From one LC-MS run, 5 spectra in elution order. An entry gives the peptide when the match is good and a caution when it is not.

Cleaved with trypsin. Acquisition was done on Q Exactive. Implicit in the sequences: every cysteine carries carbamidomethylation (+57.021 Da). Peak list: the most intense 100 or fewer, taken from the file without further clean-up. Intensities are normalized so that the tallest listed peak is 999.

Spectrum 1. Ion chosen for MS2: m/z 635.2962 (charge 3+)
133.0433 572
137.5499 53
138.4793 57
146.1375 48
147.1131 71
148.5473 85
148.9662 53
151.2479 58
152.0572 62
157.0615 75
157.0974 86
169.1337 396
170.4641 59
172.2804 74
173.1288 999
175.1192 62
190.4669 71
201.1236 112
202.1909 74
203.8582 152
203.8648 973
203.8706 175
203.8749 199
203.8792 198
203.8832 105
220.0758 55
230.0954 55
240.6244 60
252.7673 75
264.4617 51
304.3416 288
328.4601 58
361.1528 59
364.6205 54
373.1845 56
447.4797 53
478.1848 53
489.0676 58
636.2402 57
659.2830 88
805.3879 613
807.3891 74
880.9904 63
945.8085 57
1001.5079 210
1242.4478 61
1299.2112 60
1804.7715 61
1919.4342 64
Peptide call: SICSPPTCPVPDCTGKK 0.90
Ions assigned: 133.0433 C(cam) immonium, 147.1131 y1, 173.1288 a2, 201.1236 b2, 361.1528 b3, 659.2830 internal PDCTGK, 805.3879 y7, 1001.5079 y9

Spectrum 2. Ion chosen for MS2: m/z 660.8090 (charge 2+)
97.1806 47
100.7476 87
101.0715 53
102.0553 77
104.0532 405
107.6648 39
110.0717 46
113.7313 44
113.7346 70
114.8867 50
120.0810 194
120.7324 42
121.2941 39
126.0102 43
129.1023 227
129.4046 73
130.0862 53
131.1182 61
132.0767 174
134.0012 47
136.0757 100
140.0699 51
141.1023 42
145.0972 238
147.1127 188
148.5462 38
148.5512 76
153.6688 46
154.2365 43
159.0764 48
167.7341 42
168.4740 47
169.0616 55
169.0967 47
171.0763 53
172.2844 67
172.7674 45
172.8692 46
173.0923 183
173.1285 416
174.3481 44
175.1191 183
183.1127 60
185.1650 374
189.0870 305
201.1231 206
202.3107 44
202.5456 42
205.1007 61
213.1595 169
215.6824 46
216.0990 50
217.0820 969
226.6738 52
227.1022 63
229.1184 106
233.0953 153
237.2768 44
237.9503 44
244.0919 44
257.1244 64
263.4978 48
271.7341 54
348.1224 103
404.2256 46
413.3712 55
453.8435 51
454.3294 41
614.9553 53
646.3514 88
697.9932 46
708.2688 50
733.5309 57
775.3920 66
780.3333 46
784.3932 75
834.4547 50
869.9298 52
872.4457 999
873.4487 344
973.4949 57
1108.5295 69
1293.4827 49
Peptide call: SEMTPEELTQR 0.99
Ions assigned: 101.0715 Q immonium, 102.0553 E immonium, 104.0532 M immonium, 175.1191 y1, 189.0870 a2, 217.0820 b2, 348.1224 b3, 404.2256 y3, 646.3514 y5, 775.3920 y6, 872.4457 y7, 873.4487 y7 M+1, 973.4949 y8

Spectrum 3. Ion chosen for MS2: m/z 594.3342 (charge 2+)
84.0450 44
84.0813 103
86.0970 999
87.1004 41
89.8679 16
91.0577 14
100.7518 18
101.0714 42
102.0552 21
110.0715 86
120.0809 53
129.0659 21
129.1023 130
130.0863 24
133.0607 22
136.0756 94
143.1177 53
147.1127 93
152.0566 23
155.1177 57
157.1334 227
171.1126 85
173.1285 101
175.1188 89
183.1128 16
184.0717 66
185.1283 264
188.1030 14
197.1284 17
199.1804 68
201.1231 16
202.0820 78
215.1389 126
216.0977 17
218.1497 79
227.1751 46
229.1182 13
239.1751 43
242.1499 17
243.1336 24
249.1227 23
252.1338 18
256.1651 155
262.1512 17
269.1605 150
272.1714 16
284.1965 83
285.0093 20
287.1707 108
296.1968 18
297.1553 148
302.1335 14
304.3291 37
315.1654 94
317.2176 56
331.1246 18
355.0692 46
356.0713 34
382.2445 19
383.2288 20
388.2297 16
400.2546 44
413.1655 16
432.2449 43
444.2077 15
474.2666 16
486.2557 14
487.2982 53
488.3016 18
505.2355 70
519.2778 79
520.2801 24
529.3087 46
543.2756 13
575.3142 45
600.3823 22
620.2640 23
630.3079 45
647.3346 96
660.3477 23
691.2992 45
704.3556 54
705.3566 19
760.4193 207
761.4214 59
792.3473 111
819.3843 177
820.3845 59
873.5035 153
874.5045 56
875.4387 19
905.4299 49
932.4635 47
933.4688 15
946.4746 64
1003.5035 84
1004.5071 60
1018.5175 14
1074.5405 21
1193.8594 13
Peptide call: GGSIILQSDVAK 0.99
Ions assigned: 84.0450 Q-NH3 immonium, 84.0813 K-NH3 immonium, 86.0970 L/I immonium, 87.1004 L/I immonium M+1, 101.0714 Q immonium, 129.1023 y1-H2O, 130.0863 y1-NH3, 147.1127 y1, 184.0717 b3-H2O, 201.1231 y2-NH3, 202.0820 b3, 218.1497 y2, 287.1707 a4, 297.1553 b4-H2O, 302.1335 internal SDV, 315.1654 b4, 317.2176 y3, 331.1246 internal QSD, 432.2449 y4, 444.2077 internal LQSD, 519.2778 y5, 520.2801 y5 M+1, 630.3079 y6-NH3, 647.3346 y6, 760.4193 y7, 761.4214 y7 M+1, 873.5035 y8, 874.5045 y8 M+1
Probably co-isolated: LAAIDETGIER [z=2] - 175.1188 y1, 185.1283 b2, 256.1651 b3, 474.2666 y4, 575.3142 y5, 704.3556 y6, 819.3843 y7, 932.4635 y8, 1003.5035 y9, 1074.5405 y10

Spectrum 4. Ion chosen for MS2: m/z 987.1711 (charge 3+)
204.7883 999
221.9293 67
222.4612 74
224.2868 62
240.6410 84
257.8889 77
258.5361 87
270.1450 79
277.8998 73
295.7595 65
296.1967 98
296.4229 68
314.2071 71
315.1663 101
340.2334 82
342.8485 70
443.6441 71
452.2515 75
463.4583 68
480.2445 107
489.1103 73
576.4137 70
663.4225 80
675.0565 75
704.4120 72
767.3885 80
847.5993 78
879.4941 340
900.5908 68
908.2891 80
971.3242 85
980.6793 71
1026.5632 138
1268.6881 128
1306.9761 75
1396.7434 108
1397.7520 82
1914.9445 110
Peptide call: LSISNLDFGVSDSDIQELFSEFGALKK 0.60 or anything else 0.40
Ions assigned: 296.1967 b3-H2O, 314.2071 b3, 315.1663 internal ISN, 663.4225 y6, 879.4941 y8, 1026.5632 y9, 1268.6881 y11, 1396.7434 y12, 1397.7520 y12 M+1

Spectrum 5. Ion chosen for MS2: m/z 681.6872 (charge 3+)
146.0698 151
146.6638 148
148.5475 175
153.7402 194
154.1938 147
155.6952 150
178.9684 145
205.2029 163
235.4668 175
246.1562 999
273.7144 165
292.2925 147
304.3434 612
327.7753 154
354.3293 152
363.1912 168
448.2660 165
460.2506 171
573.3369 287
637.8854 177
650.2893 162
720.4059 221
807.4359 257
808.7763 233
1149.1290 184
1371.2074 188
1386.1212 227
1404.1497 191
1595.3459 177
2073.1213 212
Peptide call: YEPLTTGDFLVSFLVDAR 0.90
Ions assigned: 246.1562 y2, 460.2506 y4, 573.3369 y5, 720.4059 y6, 807.4359 y7